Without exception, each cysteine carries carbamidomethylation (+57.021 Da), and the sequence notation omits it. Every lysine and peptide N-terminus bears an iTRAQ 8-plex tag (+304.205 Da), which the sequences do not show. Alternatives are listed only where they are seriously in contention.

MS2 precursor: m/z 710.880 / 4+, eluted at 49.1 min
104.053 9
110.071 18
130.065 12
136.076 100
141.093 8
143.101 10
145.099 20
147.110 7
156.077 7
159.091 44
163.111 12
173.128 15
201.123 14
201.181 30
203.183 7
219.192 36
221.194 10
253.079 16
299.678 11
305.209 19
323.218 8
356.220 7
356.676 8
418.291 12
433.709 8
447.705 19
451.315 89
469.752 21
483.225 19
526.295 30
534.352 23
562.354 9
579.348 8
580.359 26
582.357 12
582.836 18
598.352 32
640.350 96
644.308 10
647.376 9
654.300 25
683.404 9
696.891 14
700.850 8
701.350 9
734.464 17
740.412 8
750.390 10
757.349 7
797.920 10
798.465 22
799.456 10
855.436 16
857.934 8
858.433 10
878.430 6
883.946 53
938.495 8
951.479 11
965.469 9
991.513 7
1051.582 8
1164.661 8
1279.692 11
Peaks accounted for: imm. M at 104.053; imm. Y at 136.076; int(IS-CO) at 173.128; int(IS) at 201.123; y2 2+ at 299.678; y3 2+ at 356.220; y1 at 451.315; b5 2+ at 469.752; b6 2+ at 526.295; y2-CH4SO at 534.352; b7 2+ at 582.836; y2 at 598.352; b8 2+ at 640.350; b3 at 647.376; b9 2+ at 696.891; y4-CH4SO at 734.464; b10 2+ at 740.412; b11 2+ at 797.920; y4 at 798.465; b12 2+ at 855.436; b13 2+ at 883.946; b5 at 938.495; b14 2+ at 965.469; b6 at 1051.582; b7 at 1164.661; b8 at 1279.692
Match: RADYQLIDISDDGYLSLM[Oxidation]K
ID confidence: confident
Molecular formula: C111[13C]14H202N30[15N]2O40S; Monoisotopic mass: 2839.4887 Da; Backbone bonds with an ion: 15 of 18; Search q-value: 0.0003; Protein's organism: Penaeus vannamei; Measured neutral mass: 2839.491 Da

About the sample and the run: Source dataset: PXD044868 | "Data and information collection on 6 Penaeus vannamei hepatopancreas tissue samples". Taxon: Penaeus vannamei. Sample conditions: material: hepatopancreas; treatment: white spot syndrome virus infection; time: 12 h post infection. The proteins were cleaved with trypsin. Mass spectrometer: Q Exactive HF.